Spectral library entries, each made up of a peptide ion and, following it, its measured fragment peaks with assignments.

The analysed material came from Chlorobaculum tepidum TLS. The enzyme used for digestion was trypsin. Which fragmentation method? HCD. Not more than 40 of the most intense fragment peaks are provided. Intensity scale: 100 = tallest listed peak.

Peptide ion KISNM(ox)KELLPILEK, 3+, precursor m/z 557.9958
[
• 183.149=39 internal-LP-CO
• 197.165=22
• 199.180=13
• 211.144=33 internal-LP
• 215.139=13
• 217.134=57
• 240.134=15
• 244.165=14
• 245.128=37
• 258.145=26 y2-H2O
• 276.155=30 y2
• 294.181=13
• 300.192=20 y5++
• 324.228=21 internal-LLP
• 343.175=10
• 389.240=35 y3
• 424.222=13 b7++
• 453.271=14 internal-ELLP
• 471.760=10 b8-H2O++
• 491.309=12
• 509.273=11
• 523.309=14
• 526.299=12 b5-CH4SO
• 528.797=11 b9-NH3++
• 536.998=24
• 573.371=19
• 585.834=10 b10++
• 586.334=11 b10++ isotope
• 599.376=100 y5
• 650.302=17
• 682.300=16
• 712.463=21 y6
• 715.900=15 y12++
• 723.839=11
• 759.469=12
• 772.439=11 y13++
• 825.544=21 y7
• 954.584=19 y8
• 960.519=13 b8
• 1395.875=10
]
Probability: 99%